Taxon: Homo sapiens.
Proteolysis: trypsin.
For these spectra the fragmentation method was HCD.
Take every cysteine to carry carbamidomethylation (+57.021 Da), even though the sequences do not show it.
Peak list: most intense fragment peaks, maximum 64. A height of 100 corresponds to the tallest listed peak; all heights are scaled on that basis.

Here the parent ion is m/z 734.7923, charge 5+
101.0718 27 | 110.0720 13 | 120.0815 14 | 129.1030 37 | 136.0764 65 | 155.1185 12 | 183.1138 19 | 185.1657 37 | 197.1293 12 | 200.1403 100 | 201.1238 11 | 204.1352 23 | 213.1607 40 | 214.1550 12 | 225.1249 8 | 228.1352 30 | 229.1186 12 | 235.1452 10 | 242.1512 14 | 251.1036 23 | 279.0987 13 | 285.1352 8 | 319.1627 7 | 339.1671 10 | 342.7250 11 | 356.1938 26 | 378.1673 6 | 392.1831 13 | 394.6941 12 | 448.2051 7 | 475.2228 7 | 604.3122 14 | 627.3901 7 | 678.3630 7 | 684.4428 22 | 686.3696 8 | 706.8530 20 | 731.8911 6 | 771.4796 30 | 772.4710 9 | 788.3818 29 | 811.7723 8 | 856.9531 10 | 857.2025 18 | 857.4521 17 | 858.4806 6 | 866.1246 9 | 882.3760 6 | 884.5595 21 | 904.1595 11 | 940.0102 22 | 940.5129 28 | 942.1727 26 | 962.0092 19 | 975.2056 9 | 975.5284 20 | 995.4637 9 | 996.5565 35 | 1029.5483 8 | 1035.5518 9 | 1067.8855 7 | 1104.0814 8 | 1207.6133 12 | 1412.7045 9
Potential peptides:
1. NLQLDYVDLYLIHFPVSVKPGEEVIPKDEN(deam)GK - 0.99
Mods: deamidation on N30
Chemical formula: C169H261N39O52
Measured neutral mass: 3668.925 Da
Peak labels: 101.0718 -> Q immonium, 110.0720 -> H immonium, 120.0815 -> F immonium, 129.1030 -> y1-H2O, 136.0764 -> Y immonium, 185.1657 -> int. VI-CO, 197.1293 -> int. PV, 200.1403 -> a2, 201.1238 -> int. LD-CO, 204.1352 -> y2, 213.1607 -> int. VI, 214.1550 -> int. LQ-CO, 228.1352 -> b2, 229.1186 -> int. LD, 242.1512 -> int. LQ, 251.1036 -> int. DY-CO, 279.0987 -> int. DY, 285.1352 -> int. HF, 319.1627 -> y3, 339.1671 -> b3-NH3, 356.1938 -> b3, 378.1673 -> int. DYV, 392.1831 -> int. LDY, 394.6941 -> y7++, 448.2051 -> y4, 706.8530 -> y13++, 788.3818 -> y7, 811.7723 -> y22+++, 866.1246 -> y23+++, 942.1727 -> y25+++, 962.0092 -> y18++, 975.2056 -> y26+++, 1029.5483 -> y27+++, 1035.5518 -> y19++, 1067.8855 -> y28+++, 1104.0814 -> y20++, 1412.7045 -> y13